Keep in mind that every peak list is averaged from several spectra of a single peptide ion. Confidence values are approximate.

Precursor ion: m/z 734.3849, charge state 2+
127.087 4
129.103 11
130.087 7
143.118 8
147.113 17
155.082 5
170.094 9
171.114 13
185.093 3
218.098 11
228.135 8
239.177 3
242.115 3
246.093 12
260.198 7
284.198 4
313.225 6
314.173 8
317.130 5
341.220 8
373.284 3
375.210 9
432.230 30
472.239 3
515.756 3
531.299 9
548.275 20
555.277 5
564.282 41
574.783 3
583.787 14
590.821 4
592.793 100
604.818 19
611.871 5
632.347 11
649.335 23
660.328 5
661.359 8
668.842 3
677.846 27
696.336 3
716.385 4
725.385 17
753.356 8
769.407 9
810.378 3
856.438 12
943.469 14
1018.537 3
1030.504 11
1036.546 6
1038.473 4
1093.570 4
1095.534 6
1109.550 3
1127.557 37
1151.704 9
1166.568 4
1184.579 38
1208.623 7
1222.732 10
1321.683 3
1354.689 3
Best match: IGIGPSSSHTVGPMK
Assignment confidence: 85%
Chemical formula: C63H106N18O20S; Cleavages seen: 13 of 14
Interpreted peaks: 147.113 is y1+, 375.210 is y3+, 432.230 is y4+, 531.299 is y5+, 632.347 is y6+, 769.407 is y7+, 856.438 is y8+, 943.469 is y9+, 472.239 is y9++, 1030.504 is y10+, 515.756 is y10++, 1127.557 is y11+, 564.282 is y11++, 1184.579 is y12+, 592.793 is y12++, 649.335 is y13++, 1354.689 is y14+, 677.846 is y14++, 171.114 is b2+, 284.198 is b3+, 341.220 is b4+, 1036.546 is b11+, 1093.570 is b12+, 129.103 is y1-H2O+, 130.087 is y1-NH3+, 1109.550 is y11-H2O+, 555.277 is y11-H2O++, 1166.568 is y12-H2O+, 583.787 is y12-H2O++, 668.842 is y14-H2O++, 1018.537 is b11-H2O+, 143.118 is a2+, 313.225 is a4+, 725.385 is precursor-H2O++, 127.087 is int GP-CO, 155.082 is int GP, 185.093 is int PS, 228.135 is int GIG, 242.115 is int GPS

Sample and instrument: Taxon: Escherichia coli. Method used for fragmentation: HCD.